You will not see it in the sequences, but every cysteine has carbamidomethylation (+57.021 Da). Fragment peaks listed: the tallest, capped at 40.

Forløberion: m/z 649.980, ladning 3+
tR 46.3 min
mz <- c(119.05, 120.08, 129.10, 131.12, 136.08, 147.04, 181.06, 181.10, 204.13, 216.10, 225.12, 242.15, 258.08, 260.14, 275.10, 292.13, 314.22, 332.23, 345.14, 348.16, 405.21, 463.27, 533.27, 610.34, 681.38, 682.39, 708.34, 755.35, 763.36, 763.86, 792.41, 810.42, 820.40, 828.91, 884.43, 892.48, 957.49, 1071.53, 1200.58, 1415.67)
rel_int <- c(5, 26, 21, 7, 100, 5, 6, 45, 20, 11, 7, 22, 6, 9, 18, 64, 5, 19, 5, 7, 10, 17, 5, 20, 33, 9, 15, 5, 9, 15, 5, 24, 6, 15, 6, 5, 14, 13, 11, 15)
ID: YQLQSQEN[+0.9840]FEAFMKAI (strong, 90%)
Mods: deamidation on N8
Chemical formula: C88H130N20O28S
Monoisotopic mass: 1946.9084 Da
Bonds covered: 5 of 15
Organism: Homo sapiens
Order not fixed by the main ion series: Y1-Q2, S5-Q6, N8-I16
Peak annotations:
136.08  immonium Y
292.13  b2
120.08  immonium F
242.15  int. QL
275.10  b2-NH3
1415.67  y12
828.91  y14++
763.86  y13-NH3++
708.34  y12++
1071.53  y9
216.10  int. QS
1200.58  y10
405.21  b3
260.14  int. MK
763.36  y13-H2O++
348.16  int. FEA
884.43  y15-NH3++
820.40  y14-NH3++
792.41  y7-NH3
533.27  b4

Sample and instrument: Sample from Homo sapiens. Acquired with HCD fragmentation.